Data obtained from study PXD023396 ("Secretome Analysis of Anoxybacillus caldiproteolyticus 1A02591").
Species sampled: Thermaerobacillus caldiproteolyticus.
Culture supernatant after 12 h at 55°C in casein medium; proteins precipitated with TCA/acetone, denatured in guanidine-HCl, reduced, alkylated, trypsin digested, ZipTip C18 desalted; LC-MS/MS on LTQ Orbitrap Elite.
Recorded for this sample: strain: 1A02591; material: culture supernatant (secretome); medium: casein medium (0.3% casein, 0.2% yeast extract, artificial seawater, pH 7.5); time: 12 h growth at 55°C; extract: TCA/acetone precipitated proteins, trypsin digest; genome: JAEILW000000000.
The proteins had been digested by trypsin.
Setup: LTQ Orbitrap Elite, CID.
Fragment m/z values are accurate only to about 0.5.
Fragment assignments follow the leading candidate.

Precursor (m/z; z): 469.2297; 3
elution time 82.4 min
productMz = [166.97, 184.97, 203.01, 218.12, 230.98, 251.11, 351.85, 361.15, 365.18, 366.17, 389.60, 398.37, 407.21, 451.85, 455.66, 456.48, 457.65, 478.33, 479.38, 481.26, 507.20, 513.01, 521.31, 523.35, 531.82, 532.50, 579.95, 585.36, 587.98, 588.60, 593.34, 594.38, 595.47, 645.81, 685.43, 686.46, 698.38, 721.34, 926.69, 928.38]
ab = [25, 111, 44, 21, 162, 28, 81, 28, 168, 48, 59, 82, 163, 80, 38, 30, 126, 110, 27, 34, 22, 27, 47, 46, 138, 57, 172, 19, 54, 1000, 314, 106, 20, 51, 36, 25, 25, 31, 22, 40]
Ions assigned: 218.12 -> y2 | 365.18 -> y3 | 478.33 -> y4 | 593.34 -> y5 | 721.34 -> y6 | 361.15 -> y6^2 | 531.82 -> y9^2 | 588.60 -> y10^2 | 645.81 -> y11^2 | 230.98 -> b2 | 481.26 -> b4 | 685.43 -> b6 | 407.21 -> b7^2 | 928.38 -> b8 | 521.31 -> b9^2 | 398.37 -> b7-18^2 | 455.66 -> b8-18^2 | 203.01 -> a2 | 366.17 -> y3+i | 479.38 -> y4+i | 594.38 -> y5+i
Proposed peptide: DDIHFGQDLFAK
Certainty: confident
Modifications: none
Elemental formula: C64H92N16O20
Calculated mass: 1404.6674 Da
Precursor error: -0.1 ppm
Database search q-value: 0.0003
Protein: Phosphoglycerol transferase MdoB-like AlkP superfamily enzyme (HNR31_000223, A0A7W0BWI9)
Order not fixed by the main ion series: F5-G6, A11-K12